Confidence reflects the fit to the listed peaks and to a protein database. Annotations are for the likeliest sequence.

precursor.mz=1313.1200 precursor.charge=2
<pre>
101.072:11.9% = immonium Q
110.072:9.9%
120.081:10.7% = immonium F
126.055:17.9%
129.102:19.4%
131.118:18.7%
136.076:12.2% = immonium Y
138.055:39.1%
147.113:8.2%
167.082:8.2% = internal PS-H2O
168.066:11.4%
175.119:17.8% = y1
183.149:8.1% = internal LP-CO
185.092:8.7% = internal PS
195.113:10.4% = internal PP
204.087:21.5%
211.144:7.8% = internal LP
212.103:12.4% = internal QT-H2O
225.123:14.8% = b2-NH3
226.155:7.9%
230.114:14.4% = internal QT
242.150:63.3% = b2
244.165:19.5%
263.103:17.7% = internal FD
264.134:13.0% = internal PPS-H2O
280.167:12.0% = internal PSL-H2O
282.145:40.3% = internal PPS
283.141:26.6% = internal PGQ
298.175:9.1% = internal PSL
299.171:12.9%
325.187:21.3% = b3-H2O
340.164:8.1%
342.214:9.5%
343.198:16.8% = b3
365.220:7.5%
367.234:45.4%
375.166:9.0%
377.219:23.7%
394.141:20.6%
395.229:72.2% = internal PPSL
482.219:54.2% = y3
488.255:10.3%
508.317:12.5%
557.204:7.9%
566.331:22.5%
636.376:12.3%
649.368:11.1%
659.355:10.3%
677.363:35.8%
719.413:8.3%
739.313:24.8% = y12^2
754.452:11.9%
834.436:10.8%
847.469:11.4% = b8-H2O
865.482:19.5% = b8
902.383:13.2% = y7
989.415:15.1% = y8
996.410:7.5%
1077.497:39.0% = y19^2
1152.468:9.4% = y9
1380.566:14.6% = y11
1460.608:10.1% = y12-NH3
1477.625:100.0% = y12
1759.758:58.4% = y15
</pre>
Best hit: LQTQPPSLPGQPPMYSGTFDC[Carbamidomethyl]FR isolated at M+1 (confidence 90%)
Bonds covered: 11 of 22
Source protein: Mitochondrial carnitine/acylcarnitine carrier protein (SLC25A20, O43772)
Position in protein: 38-60
Species: Homo sapiens
Precursor neutral mass: 2624.225 Da (M+1 peak)

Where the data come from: Sample species: Homo sapiens. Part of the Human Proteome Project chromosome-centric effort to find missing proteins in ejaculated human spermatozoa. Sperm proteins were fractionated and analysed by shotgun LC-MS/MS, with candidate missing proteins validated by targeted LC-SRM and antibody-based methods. Digested with trypsin. The fragmentation method was HCD.